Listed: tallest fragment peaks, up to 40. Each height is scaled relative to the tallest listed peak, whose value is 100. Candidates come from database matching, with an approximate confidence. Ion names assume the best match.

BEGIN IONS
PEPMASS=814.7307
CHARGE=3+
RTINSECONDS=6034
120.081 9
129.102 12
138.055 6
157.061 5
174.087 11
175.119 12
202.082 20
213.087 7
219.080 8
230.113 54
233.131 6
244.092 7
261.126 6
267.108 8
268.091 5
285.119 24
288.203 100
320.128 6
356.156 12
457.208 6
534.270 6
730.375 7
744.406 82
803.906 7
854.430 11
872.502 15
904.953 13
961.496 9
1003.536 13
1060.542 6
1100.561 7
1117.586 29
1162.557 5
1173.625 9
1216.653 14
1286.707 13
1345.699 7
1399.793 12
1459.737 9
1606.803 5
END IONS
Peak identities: 175.12 y1, 288.20 y2, 534.27 y4, 744.41 y6, 872.50 y7, 1003.54 y8, 1117.59 y9, 1216.65 y10, 1345.70 y11, 1459.74 y12, 730.38 y12²⁺, 1606.80 y13, 803.91 y13²⁺, 854.43 y14²⁺, 904.95 y15²⁺, 961.50 y16²⁺, 202.08 b2, 1100.56 y9-NH3, 285.12 b3-H2O, 356.16 b4-H2O, 174.09 a2, 219.08 internal-AM(+15.99), 233.13 internal-M(+15.99)L-CO, 244.09 internal-NE, 261.13 internal-M(+15.99)L, 320.13 internal-TAM(+15.99), 457.21 internal-PIMD, 120.08 immonium F
What it could be:
1. NSTAM(+15.99)LTTFNEVNMKPIMDLR: almost certain
Modifications: oxidation on M5
Chemical formula: C103H172N28O34S3
Calculated monoisotopic mass: 2441.1753 Da
Precursor mass error: -2.1 ppm
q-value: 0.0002
Neutral mass: 2441.170 Da

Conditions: Protease: trypsin. Fragmentation by HCD; spectra measured on Q Exactive.